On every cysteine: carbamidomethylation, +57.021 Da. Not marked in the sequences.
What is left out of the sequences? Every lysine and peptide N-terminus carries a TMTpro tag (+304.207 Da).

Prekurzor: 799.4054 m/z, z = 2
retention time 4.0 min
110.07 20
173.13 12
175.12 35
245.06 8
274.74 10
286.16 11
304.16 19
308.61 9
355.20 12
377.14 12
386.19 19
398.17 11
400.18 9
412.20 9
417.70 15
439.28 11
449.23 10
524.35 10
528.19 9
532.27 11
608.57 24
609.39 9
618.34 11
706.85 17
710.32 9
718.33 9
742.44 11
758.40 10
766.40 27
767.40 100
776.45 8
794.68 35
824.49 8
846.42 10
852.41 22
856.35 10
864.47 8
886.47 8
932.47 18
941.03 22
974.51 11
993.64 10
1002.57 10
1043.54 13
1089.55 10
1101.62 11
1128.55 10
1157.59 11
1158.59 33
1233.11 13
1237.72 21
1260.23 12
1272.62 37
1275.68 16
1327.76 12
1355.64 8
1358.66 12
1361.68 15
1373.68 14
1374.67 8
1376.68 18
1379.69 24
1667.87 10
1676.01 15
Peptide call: GM(ox)DVELTVEER (confidence 80%)
Matched peaks: {"175.12": "y(1)", "286.16": "y(2)-H2O", "304.16": "y(2)", "532.27": "y(4)", "852.41": "b(5)", "974.51": "y(8)", "1089.55": "y(9)"}

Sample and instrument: Sample origin: Homo sapiens. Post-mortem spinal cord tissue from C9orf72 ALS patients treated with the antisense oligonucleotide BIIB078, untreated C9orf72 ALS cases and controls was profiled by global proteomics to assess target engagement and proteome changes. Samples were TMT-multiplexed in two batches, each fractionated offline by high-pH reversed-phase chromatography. Sample details: run type: fraction series; material: spinal cord tissue; extract: high-pH reversed-phase peptide fraction; fraction: 23. Proteins were cut into peptides with trypsin. Fragment spectra were generated by HCD and measured on Orbitrap Astral.